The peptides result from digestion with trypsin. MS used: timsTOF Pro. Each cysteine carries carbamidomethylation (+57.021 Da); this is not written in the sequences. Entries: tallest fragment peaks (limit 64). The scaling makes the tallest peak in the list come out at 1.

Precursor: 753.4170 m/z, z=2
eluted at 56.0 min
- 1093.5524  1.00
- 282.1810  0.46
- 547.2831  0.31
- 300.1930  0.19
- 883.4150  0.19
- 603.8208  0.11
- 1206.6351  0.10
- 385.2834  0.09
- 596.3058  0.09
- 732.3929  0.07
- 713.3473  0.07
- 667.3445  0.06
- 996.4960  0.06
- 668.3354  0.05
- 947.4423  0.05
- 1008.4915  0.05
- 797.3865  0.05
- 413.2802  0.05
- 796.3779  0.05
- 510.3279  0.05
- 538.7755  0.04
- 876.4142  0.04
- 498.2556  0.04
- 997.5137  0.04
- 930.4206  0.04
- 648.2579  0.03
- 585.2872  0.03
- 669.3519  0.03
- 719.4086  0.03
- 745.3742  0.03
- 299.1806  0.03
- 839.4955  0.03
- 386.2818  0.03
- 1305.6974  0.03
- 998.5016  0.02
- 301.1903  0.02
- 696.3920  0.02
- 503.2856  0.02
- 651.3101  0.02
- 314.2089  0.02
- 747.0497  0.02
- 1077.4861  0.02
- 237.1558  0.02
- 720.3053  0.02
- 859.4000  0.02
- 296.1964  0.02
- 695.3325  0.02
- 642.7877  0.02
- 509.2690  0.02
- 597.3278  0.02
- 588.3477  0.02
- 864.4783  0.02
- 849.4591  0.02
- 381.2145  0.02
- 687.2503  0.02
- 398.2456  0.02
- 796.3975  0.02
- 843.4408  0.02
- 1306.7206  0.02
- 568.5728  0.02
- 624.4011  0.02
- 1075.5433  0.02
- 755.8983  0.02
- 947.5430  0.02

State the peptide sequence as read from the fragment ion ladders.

The precursor's neutral mass is 1504.819 Da, given m/z 753.4170 and charge 2+.

The y series is read from the C-terminus and starts from water plus a proton (19.018):
y? 381.2145: +362.1967 = an unassigned stretch
y? 509.2690: +128.0545 = Q
y? 596.3058: +87.0368 = S
y? 667.3445: +71.0387 = A
y? 796.3779: +129.0334 = E
y? 883.4150: +87.0371 = S
y? 996.4960: +113.0810 = L/I
y? 1093.5524: +97.0564 = P
y? 1206.6351: +113.0827 = L/I
y? 1305.6974: +99.0623 = V
From the last y ion to the intact peptide (MH+): 200.13 = perhaps L/I + S, or T + V (order unknown)

b-ion ladder, read starting at the N-terminus, from a single proton (1.007):
b? 300.1930: +299.1857 = an unassigned stretch
b? 413.2802: +113.0872 = L/I
b? 510.3279: +97.0477 = P
b? 839.4955: +329.1676 = an unassigned stretch

From these steps alone: (200.13 Da)VLPLSEASQ(362.1967 Da). L stands for leucine or isoleucine, which have the same mass.

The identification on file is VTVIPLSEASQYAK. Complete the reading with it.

VT accounts for the 200.13 gap (calc. 200.116).
YAK accounts for the 362.1967 gap (calc. 362.195).
The whole peptide comes to 1504.814 Da, against 1504.819 measured.

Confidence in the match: 99%
Annotation: 1093.5524 y10, 282.1810 b3-H2O, 547.2831 y10²⁺, 300.1930 b3, 883.4150 y8, 603.8208 y11²⁺, 1206.6351 y11, 385.2834 a4, 596.3058 y5, 667.3445 y6, 996.4960 y9, 413.2802 b4, 796.3779 y7, 510.3279 b5, 538.7755 y10-NH3²⁺, 498.2556 PLSEA internal, 585.2872 PLSEAS internal, 839.4955 b8, 1305.6974 y12, 314.2089 TVI internal, 296.1964 TVI-H2O internal, 509.2690 y4, 381.2145 y3, 1075.5433 y10-H2O